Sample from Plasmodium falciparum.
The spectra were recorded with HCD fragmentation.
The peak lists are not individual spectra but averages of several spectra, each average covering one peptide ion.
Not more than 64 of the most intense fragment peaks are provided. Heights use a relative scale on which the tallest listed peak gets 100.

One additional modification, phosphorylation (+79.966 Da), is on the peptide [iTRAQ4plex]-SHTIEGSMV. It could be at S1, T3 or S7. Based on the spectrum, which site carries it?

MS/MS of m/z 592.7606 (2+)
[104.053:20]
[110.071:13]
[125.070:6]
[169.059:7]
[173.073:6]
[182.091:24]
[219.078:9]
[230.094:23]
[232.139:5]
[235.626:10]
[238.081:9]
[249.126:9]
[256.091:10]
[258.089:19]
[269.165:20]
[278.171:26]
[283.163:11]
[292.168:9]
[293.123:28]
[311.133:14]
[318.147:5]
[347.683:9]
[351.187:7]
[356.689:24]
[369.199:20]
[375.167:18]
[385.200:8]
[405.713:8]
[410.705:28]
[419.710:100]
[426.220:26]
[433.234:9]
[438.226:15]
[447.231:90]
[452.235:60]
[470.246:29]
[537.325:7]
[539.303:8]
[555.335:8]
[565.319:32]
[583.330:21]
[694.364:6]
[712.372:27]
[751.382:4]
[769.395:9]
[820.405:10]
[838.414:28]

The modification is assigned to S7: [iTRAQ4plex]-SHTIEGS[Phospho]MV. The ions b(5)++ at 356.689, b(3) at 470.246 and b(5) at 712.372 fit S7 and not T3. When tested against b(5)++ at 356.689, b(3) at 470.246 and b(5) at 712.372, the placement at S7 holds and the placement at S1 does not.

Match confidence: 0.99
Fragment assignments:
imm(M): 104.053
imm(H): 110.071
b(1): 232.139
y(2): 249.126
b(4)-H2O++: 283.163
b(4)++: 292.168
y(3)-H3PO4: 318.147
b(5)-H2O++: 347.683
b(2)-H2O: 351.187
b(5)++: 356.689
b(2): 369.199
y(4)-H3PO4: 375.167
b(6)++: 385.200
b(7)-H3PO4++: 419.710
b(3)-H2O: 452.235
b(3): 470.246
a(4): 555.335
b(4)-H2O: 565.319
b(4): 583.330
b(5)-H2O: 694.364
b(5): 712.372
b(6)-H2O: 751.382
b(6): 769.395
b(7)-H3PO4: 838.414